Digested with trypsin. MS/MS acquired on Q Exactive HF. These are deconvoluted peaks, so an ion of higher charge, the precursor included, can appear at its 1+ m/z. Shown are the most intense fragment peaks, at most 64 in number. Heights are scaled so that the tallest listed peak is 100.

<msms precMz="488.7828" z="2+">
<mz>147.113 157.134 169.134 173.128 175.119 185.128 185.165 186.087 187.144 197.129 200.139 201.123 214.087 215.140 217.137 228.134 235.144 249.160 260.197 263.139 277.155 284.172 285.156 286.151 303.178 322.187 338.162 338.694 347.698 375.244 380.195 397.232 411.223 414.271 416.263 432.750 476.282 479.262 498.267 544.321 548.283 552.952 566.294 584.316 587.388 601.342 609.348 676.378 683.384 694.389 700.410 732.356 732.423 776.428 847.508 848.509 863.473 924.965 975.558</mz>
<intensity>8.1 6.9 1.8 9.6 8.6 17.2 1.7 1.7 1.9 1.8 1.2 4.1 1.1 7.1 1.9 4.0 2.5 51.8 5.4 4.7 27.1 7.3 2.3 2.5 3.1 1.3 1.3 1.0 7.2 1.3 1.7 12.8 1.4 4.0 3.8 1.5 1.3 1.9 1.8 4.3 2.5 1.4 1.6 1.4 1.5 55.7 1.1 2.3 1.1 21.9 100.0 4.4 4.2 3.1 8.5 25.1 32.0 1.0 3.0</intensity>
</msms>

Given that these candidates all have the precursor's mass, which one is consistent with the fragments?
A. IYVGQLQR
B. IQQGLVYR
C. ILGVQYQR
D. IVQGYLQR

IYVGQLQR (A). Matching the b and y ions to the spectrum gives 8 for A, 2 for B, 3 for C and 4 for D.

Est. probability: 0.99
Fragment matches: 175.119 is y1 | 186.087 is internal-GQ | 235.144 is internal-YV-CO | 249.160 is a2 | 263.139 is internal-YV | 277.155 is b2 | 285.156 is internal-VGQ | 286.151 is y2-NH3 | 303.178 is y2 | 416.263 is y3 | 544.321 is y4 | 584.316 is y5-NH3 | 601.342 is y5 | 683.384 is y6-NH3 | 700.410 is y6 | 863.473 is y7